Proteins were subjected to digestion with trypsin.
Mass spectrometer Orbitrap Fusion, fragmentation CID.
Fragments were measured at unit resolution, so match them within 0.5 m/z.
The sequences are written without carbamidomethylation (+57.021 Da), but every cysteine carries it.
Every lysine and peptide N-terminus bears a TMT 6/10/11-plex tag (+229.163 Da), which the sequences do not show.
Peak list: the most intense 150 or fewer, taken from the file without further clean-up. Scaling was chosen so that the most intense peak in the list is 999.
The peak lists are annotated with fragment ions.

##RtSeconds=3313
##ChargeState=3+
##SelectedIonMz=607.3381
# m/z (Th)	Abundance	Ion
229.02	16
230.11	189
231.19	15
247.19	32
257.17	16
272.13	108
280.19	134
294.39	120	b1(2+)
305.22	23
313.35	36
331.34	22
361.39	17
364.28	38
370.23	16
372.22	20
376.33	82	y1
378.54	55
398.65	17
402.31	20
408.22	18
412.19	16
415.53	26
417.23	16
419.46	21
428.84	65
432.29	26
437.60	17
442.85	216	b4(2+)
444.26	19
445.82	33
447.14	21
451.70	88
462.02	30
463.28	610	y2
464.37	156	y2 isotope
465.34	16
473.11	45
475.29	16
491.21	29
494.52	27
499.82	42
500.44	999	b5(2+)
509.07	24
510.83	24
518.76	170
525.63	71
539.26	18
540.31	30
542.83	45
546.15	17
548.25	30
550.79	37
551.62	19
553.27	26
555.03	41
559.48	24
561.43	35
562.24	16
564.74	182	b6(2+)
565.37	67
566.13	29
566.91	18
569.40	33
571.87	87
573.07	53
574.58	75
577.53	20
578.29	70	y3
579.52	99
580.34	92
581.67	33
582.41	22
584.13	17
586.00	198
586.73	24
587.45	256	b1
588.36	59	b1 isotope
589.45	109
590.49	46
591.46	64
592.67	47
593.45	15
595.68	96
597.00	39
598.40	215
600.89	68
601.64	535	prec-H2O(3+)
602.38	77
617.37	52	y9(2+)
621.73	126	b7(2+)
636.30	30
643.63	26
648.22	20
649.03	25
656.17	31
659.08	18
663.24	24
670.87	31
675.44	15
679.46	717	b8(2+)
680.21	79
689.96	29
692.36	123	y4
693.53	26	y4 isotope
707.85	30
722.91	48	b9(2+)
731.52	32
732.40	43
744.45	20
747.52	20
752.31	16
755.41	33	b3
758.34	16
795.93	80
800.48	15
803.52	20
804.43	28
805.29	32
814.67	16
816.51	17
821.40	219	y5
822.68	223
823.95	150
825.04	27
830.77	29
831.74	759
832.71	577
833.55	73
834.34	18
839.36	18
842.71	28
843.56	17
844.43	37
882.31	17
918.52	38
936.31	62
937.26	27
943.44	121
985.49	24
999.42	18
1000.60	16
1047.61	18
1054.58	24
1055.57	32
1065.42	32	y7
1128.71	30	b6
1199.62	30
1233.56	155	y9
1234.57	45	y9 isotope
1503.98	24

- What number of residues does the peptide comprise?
  The peptide has 10 residues.

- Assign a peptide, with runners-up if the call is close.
  KPAEDENDSK
Confidence in the match: almost certain